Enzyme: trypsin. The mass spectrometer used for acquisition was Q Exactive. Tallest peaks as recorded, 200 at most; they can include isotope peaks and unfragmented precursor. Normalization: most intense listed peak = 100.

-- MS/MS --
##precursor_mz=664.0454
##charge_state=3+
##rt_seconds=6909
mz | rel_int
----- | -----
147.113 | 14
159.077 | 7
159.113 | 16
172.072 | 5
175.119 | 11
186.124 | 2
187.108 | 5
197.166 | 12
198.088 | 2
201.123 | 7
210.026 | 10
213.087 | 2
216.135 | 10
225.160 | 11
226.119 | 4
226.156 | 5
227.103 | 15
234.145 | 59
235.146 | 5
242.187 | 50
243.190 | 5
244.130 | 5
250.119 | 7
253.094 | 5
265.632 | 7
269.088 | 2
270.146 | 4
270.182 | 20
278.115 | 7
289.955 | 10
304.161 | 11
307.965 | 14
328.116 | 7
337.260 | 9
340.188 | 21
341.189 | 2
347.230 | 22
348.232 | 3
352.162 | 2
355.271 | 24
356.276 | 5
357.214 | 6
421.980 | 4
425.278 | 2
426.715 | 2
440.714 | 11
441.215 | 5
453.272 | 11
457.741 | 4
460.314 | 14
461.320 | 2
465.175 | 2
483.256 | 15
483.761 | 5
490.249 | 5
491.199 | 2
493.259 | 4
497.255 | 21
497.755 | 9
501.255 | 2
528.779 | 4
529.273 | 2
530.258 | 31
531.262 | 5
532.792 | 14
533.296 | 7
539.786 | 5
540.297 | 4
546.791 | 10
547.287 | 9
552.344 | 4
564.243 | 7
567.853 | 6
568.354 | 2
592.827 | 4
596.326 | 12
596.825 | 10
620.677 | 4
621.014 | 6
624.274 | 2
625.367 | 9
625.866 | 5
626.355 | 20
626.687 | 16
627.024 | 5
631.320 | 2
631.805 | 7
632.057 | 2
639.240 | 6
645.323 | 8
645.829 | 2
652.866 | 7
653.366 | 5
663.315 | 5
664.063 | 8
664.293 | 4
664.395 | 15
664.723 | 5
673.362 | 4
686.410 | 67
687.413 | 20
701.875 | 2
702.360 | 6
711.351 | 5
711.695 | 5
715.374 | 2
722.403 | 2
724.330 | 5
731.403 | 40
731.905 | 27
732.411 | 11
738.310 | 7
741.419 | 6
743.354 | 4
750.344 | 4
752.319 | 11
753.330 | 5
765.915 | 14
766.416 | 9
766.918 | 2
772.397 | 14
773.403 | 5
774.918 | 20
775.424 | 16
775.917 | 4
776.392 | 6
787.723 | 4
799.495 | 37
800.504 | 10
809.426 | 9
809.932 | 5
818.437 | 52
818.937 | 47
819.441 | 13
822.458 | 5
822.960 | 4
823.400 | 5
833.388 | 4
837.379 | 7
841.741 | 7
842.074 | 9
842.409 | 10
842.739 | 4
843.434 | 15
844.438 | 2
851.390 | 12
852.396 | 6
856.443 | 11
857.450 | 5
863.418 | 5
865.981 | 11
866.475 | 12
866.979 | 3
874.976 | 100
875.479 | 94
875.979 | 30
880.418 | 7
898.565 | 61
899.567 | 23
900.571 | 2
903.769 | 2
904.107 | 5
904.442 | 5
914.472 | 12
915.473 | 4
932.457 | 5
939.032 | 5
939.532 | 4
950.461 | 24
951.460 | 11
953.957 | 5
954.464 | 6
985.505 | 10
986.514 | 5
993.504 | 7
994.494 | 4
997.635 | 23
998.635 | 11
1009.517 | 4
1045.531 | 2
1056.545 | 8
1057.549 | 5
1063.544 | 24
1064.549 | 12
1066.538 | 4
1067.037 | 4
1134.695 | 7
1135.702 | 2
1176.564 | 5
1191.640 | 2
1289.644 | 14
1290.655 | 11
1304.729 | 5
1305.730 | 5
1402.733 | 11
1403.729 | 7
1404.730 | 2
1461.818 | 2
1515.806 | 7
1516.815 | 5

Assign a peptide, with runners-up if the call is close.
LKLSSPDDHVVLPEIISK
Est. probability: 0.99

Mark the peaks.
y(16)^2 (874.976), y(16)^2 isotope (875.479), y(6) (686.410), y(8) (898.565), y(2) (234.145), y(15)^2 (818.437), b(2) (242.187), y(15)^2 isotope (818.937), y(13)^2 (731.403), y(7) (799.495), y(16)^2 2nd isotope (875.979), y(13)^2 isotope (731.905), b(3) (355.271), y(8) isotope (899.567), y(9) (997.635), y(3) (347.230), b(9)^2 (497.255), internal-LPE (340.188), y(17)^3 (626.355), y(14)^2 (774.918), y(6) isotope (687.413), y(14)^2 isotope (775.424), y(17)^3 isotope (626.687), internal-PE (227.103), y(4) (460.314), b(14)^2 (765.915), y(1) (147.113), y(15)^2 2nd isotope (819.441), y(16)-H2O^2 isotope (866.475), b(11)^2 (596.326), y(9) isotope (998.635), y(16)-H2O^2 (865.981), internal-LPEI (453.272), b(8) (856.443), y(13)^2 2nd isotope (732.411), b(2)-NH3 (225.160), y(7) isotope (800.504), b(10)^2 (546.791), b(11)^2 isotope (596.825), y(2)-H2O (216.135), b(3)-H2O (337.260), y(15)-H2O^2 (809.426), y(11)^2 (625.367), b(9)^2 isotope (497.755), b(14)^2 isotope (766.416), y(10) (1134.695), b(9) (993.504), b(12)^2 (652.866), internal-LS (201.123), internal-PDD (328.116), internal-PDDHV (564.243), y(10)^2 (567.853), b(7) (741.419), b(12) isotope (1305.730), b(8) isotope (857.450), y(15)-H2O^2 isotope (809.932), y(17)^3 2nd isotope (627.024), y(11)^2 isotope (625.866), internal-PDDHVV (663.315), y(17)^2 (939.032), b(15)^2 (822.458), b(12) (1304.729), b(2) isotope (243.190), internal-DH (253.094), y(2) isotope (235.146), b(3) isotope (356.276), b(12)^2 isotope (653.366), b(15)^2 isotope (822.960), y(17)^2 isotope (939.532), y(16)-H2O^2 2nd isotope (866.979), y(3) isotope (348.232), internal-PDDH (465.175), y(10) isotope (1135.702), b(4)-NH3 (425.278), b(11) (1191.640), y(8) 2nd isotope (900.571), internal-PD (213.087), y(13)-H2O^2 (722.403), internal-DHV (352.162), y(10)^2 isotope (568.354), y(4) isotope (461.320), internal-LPE isotope (341.189), b(14)^2 2nd isotope (766.918)